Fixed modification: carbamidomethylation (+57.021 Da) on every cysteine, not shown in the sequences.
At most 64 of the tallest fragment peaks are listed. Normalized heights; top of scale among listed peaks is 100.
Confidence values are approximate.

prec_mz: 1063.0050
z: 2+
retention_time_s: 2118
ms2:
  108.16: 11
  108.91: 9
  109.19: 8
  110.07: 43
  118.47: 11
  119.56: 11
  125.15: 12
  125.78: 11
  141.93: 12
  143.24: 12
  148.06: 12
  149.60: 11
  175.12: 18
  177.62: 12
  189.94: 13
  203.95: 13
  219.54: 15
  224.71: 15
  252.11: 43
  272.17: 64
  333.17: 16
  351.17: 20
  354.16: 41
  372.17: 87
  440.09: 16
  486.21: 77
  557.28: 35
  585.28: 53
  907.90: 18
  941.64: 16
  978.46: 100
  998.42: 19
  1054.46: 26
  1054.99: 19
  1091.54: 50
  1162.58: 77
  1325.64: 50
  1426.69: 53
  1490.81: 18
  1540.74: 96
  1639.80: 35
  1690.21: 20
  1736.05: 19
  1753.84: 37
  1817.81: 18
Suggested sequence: none found
Measured neutral mass: 2123.995 Da

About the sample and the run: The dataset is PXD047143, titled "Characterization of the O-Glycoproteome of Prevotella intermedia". The specimen is from Prevotella intermedia ATCC 25611 = DSM 20706. Recorded for this sample: strain: ATCC 25611. Proteolysis: trypsin. The spectra were recorded on Orbitrap Fusion Lumos.